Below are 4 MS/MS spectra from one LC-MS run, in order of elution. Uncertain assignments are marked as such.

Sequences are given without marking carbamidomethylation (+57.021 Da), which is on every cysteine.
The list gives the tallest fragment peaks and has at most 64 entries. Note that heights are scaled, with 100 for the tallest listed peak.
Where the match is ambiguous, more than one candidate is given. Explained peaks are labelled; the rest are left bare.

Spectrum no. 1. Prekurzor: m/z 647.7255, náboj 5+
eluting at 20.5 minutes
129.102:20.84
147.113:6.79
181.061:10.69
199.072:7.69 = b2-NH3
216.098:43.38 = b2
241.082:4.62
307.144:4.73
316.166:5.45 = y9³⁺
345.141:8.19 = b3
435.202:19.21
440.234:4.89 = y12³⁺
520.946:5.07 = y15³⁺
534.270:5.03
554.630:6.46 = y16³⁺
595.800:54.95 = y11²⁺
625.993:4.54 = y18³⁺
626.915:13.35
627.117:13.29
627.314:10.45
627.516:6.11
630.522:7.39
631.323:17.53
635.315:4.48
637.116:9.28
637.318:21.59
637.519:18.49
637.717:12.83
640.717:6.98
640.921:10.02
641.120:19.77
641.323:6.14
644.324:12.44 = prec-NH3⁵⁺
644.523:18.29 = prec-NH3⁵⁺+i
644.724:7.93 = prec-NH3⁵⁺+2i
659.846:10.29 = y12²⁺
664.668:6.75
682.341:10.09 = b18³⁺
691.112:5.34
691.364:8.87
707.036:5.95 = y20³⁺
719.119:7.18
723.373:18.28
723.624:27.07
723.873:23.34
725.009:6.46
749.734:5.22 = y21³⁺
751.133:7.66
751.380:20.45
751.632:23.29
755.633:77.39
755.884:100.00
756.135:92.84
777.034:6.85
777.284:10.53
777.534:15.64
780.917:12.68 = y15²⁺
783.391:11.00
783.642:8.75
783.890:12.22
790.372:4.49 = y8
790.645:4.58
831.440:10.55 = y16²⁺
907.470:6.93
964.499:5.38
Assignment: SQEEEEQKKKDDVTGGKKPFRPEASGSSR, probability 90%
Explained intensity: 24%
Bonds covered: 11 of 28
Protein's organism: Homo sapiens

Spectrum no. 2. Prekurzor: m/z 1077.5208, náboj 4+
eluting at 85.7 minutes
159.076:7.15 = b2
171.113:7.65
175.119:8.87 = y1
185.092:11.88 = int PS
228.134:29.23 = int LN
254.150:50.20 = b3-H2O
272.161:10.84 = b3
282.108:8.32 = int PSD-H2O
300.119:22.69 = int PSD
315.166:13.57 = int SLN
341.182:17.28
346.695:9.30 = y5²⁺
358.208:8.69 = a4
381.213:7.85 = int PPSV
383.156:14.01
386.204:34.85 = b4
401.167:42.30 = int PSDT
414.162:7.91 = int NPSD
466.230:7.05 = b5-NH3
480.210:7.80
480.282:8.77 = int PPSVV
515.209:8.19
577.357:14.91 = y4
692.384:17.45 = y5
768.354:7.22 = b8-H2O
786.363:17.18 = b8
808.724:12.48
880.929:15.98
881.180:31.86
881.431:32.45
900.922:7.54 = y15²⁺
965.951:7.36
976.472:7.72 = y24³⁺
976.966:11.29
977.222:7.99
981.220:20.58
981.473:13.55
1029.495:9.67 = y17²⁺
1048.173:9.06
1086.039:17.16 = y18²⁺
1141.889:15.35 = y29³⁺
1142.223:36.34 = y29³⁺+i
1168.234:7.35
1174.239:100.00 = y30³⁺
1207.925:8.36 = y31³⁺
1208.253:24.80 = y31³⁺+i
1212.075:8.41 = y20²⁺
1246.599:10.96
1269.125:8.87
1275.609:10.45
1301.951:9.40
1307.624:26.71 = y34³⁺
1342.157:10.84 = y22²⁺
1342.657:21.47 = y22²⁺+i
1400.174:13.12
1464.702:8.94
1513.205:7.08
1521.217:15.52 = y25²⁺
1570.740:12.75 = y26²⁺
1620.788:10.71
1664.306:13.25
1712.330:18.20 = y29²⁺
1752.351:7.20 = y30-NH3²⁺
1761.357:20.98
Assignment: ASLNPSDTPPSVVNEDFLHDLKETNISYSQEADDRVFR with an M+1 precursor, probability 65% or ASLNPSDTPPSVVNEDFLHDLKETN[+0.9840]ISYSQEADDRVFR, probability 10% or ASLNPSDTPPSVVNEDFLHDLKETNISYSQ[+0.9840]EADDRVFR, probability 10%
Protein's organism: Homo sapiens

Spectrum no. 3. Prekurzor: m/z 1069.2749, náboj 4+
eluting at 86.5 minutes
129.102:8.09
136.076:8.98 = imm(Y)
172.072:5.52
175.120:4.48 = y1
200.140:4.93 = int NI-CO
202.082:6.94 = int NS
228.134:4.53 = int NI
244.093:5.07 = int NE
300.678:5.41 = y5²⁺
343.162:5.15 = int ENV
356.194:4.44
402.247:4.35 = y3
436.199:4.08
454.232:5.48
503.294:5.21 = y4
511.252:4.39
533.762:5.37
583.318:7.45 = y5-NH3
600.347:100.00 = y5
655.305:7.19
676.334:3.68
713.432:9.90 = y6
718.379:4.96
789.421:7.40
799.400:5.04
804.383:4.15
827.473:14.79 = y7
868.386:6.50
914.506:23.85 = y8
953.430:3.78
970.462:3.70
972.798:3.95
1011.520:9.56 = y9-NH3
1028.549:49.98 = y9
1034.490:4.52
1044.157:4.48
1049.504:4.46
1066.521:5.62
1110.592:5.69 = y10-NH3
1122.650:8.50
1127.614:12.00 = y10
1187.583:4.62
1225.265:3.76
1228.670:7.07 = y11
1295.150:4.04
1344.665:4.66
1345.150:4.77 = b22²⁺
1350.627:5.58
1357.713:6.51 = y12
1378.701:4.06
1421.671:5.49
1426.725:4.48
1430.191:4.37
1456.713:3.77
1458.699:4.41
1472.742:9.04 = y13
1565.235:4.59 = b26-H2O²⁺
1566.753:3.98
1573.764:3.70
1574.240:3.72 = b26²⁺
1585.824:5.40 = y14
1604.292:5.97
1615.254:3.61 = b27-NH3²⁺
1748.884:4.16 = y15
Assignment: [+42.0106]-QVKDNENVVNEYSSELEKHQLYIDETVNSNIPTNLR, probability 90%
Explained intensity: 65%
Bonds covered: 14 of 35
Protein's organism: Homo sapiens

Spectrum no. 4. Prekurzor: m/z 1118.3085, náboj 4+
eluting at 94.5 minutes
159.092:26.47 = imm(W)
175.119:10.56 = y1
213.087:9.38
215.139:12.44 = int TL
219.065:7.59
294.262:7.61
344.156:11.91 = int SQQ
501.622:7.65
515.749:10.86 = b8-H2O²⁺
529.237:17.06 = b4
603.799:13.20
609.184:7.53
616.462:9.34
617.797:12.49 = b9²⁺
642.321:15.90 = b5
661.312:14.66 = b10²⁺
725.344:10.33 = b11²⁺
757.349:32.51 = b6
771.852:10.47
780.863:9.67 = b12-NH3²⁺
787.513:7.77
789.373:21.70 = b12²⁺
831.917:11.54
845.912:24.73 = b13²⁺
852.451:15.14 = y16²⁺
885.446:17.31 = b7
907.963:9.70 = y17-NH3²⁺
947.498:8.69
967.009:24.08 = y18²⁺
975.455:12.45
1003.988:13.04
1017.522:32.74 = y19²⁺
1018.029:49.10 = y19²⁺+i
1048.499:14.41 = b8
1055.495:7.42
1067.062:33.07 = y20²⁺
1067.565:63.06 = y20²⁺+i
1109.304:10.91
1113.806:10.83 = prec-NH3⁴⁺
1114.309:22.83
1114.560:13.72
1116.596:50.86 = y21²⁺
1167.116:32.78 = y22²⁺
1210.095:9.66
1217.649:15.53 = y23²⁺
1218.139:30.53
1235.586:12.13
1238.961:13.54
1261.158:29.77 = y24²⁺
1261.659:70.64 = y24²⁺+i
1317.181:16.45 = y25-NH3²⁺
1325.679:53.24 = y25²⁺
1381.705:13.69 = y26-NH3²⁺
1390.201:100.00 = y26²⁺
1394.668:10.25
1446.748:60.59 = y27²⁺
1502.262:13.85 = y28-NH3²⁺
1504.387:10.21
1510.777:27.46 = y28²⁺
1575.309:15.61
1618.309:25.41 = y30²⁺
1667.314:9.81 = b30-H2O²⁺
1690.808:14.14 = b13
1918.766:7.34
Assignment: NREELDKYWSQQIEESTTVVTTQSAEVGAAETTLTELRR with an M+1 precursor, probability 90%
Explained intensity: 78%
Bonds covered: 20 of 38
Protein's organism: Homo sapiens

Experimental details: The material is from Homo sapiens. Sample details: clinical group: histologically normal; time: fetal; material: liver; extract: basic reversed-phase peptide fractionation; method: basic reversed-phase fractionation, LTQ Orbitrap Elite; fraction: 12. Proteolysis: trypsin. Peptide fragmentation: HCD.